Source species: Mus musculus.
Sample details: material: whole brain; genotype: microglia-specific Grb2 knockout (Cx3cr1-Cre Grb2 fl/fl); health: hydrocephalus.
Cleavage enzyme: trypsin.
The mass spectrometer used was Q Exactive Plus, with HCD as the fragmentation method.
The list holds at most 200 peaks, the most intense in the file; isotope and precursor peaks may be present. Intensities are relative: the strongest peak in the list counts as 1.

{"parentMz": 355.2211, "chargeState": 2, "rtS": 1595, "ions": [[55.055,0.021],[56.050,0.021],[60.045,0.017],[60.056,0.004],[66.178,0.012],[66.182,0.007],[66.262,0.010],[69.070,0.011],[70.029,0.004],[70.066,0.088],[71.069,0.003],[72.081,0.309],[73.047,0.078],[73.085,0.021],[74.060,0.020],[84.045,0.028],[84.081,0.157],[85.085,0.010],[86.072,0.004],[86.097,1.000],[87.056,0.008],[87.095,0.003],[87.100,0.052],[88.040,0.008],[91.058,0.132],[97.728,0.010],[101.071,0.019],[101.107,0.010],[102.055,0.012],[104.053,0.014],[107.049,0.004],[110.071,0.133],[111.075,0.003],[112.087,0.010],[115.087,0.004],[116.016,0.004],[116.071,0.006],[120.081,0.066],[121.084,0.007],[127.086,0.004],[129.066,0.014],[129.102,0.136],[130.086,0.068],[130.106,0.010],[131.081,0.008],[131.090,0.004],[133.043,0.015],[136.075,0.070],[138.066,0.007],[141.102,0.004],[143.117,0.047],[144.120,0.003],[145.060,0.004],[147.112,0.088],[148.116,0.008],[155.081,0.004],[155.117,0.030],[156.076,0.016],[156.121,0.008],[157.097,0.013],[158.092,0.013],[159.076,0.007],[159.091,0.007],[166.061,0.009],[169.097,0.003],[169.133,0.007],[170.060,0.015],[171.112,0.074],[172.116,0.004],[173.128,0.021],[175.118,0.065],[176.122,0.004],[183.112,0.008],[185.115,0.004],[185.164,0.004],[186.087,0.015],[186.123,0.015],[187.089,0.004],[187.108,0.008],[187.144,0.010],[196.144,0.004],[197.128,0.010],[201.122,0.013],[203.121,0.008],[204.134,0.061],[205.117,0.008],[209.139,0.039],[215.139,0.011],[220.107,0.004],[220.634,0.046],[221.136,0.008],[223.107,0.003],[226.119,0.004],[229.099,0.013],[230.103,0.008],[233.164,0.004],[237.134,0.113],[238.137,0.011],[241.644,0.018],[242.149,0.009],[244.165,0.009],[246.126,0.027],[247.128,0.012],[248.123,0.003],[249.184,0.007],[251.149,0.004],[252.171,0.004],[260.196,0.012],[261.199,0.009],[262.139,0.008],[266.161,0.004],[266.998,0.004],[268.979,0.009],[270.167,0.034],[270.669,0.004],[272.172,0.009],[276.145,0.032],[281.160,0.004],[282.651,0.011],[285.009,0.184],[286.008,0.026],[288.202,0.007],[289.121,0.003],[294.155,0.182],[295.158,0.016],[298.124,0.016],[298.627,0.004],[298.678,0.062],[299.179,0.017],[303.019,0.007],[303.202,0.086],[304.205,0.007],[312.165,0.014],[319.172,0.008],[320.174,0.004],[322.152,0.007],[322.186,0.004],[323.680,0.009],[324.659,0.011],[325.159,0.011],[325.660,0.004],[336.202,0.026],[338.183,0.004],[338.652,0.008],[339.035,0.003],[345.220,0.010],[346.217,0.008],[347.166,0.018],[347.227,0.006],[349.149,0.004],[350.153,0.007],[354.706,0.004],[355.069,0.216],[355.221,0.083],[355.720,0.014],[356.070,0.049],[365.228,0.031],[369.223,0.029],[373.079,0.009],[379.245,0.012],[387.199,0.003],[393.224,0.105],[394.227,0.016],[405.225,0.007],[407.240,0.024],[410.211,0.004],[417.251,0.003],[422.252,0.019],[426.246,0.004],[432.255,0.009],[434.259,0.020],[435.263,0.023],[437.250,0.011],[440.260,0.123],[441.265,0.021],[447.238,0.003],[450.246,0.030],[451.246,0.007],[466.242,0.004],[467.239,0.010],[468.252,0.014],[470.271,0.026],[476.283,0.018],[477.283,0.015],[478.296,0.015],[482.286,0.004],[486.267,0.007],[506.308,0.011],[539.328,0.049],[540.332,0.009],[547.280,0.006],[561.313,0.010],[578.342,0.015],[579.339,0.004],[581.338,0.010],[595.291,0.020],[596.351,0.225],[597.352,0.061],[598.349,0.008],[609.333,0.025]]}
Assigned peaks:
  86.097 imm L/I
  72.081 imm V
  596.351 y6
  294.155 int. GVH
  84.081 imm K-NH3
  129.102 y1-H2O
  110.071 imm H
  440.260 y4
  237.134 int. VH
  393.224 int. GVHV
  147.112 y1
  303.202 y3
  355.221 precursor++
  171.112 b2
  130.086 y1-NH3
  298.678 y6++
  597.352 y6 13C
  204.134 y2
  87.100 imm L/I 13C
  539.328 y5
  143.117 a2
  220.634 y4++
  209.139 int. VH-CO
  270.167 y5++
  336.202 int. VHV
  407.240 b4
  73.085 imm V 13C
  441.265 y4 13C
  422.252 y4-H2O
  299.179 y6++ 13C
  394.227 int. GVHV 13C
  295.158 int. GVH 13C
  186.123 y2-H2O
  355.720 precursor++ 13C
  157.097 int. GV
  379.245 a4
  506.308 b5
  238.137 int. VH 13C
  101.107 imm K
  85.085 imm K-NH3 13C
  130.106 y1-H2O 13C
  540.332 y5 13C
  221.136 y4++ 13C
  148.116 y1 13C
  346.217 precursor-H2O++
  187.108 y2-NH3
  304.205 y3 13C
  131.090 y1-NH3 13C
  252.171 b3-H2O
  270.669 y5++ 13C
  172.116 b2 13C
  144.120 a2 13C
  111.075 imm H 13C
Candidates, best first:
* LGVHVGK	0.99
Error: -0.9 ppm; Bond coverage: 6 of 6; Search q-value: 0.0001; Organism: Mus musculus; Precursor neutral mass: 708.428 Da